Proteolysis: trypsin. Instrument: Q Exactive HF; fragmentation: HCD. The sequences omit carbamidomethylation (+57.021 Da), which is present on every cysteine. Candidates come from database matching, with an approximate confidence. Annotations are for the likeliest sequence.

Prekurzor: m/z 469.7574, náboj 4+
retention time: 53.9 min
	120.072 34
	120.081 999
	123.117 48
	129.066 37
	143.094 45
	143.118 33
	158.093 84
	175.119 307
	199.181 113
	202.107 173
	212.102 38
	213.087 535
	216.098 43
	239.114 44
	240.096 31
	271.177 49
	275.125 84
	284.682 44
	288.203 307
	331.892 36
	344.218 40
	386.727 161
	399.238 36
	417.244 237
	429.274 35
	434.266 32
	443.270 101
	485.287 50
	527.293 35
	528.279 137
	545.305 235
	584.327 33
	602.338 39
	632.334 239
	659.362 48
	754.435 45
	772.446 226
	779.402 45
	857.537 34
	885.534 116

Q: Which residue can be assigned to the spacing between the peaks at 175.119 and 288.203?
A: Observed difference: 113.084. Matching residue: leucine or isoleucine (L/I). Residue mass: 113.084.

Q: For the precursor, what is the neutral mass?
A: 1875.000 Da, where the mass equals 4 times (m/z − 1.00728).

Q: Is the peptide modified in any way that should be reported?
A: Modifications to report: none.

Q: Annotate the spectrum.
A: [(120.08, "immonium F"), (158.09, "y1-NH3"), (175.12, "y1"), (199.18, "a2"), (213.09, "internal PD"), (216.10, "internal SQ"), (239.11, "internal HT"), (271.18, "y2-NH3"), (275.13, "internal HH"), (288.20, "y2"), (386.73, "b7++"), (399.24, "y3-H2O"), (417.24, "y3"), (434.27, "b8-H2O++"), (443.27, "b8++"), (527.29, "y4-H2O"), (528.28, "y4-NH3"), (545.31, "y4"), (584.33, "b5-H2O"), (602.34, "b5"), (632.33, "y5"), (754.44, "b7-H2O"), (772.45, "b7"), (779.40, "y6"), (857.54, "a8"), (885.53, "b8")]

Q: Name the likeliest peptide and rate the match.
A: ILHHTIGLPDFSQELR
Probability: 99%

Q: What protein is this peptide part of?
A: Pyruvate decarboxylase 3 (PDC3, Q9M039), residues 138 to 153; number of other genes with the same peptide: 9.

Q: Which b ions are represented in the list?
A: b5, b7 and b8.

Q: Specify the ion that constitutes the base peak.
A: Ion: immonium F. m/z: 120.081. Corresponds to the immonium ion of phenylalanine.